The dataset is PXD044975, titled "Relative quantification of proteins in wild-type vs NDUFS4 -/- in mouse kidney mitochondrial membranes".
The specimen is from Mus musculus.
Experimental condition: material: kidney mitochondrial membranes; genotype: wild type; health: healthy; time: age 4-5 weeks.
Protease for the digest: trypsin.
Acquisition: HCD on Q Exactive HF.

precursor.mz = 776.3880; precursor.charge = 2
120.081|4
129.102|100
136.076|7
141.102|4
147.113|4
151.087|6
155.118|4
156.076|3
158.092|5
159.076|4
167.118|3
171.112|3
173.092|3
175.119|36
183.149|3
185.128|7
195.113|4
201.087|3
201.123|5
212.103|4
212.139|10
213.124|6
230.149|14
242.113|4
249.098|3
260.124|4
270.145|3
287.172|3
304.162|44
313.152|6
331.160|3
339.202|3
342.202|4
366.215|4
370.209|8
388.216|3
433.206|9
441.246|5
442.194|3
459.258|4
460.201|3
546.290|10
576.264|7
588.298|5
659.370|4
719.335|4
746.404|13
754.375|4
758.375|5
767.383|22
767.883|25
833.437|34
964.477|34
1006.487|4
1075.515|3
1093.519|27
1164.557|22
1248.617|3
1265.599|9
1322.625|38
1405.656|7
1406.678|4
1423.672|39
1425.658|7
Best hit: KTGTAEMSSILEER (firm)
PTMs: none; Theoretical neutral mass: 1550.7610 Da; Precursor mass error: +0.3 ppm; Intensity explained: 70%; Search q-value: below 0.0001; Protein: ATP synthase F(1) complex subunit alpha, mitochondrial (Atp5f1a, Q03265); Position in protein: 45-58; Organism: Mus musculus
Annotation:
| m/z | ion |
|---|---|
| 158.092 | y(1)-NH3 |
| 159.076 | int TG |
| 173.092 | int TA |
| 175.119 | y(1) |
| 201.087 | int AE |
| 201.123 | int SI |
| 212.139 | b(2)-H2O |
| 213.124 | b(2)-NH3 |
| 230.149 | b(2) |
| 242.113 | int TGT-H2O |
| 260.124 | int TGT |
| 270.145 | b(3)-NH3 |
| 287.172 | b(3) |
| 304.162 | y(2) |
| 331.160 | int TGTA |
| 370.209 | b(4)-H2O |
| 388.216 | b(4) |
| 433.206 | y(3) |
| 441.246 | b(5)-H2O |
| 459.258 | b(5) |
| 546.290 | y(4) |
| 588.298 | b(6) |
| 659.370 | y(5) |
| 719.335 | b(7) |
| 746.404 | y(6) |
| 767.383 | parent-H2O 2+ |
| 767.883 | parent-NH3 2+ |
| 833.437 | y(7) |
| 964.477 | y(8) |
| 1006.487 | b(10) |
| 1075.515 | y(9)-H2O |
| 1093.519 | y(9) |
| 1164.557 | y(10) |
| 1248.617 | b(12) |
| 1265.599 | y(11) |
| 1322.625 | y(12) |
| 1405.656 | y(13)-H2O |
| 1423.672 | y(13) |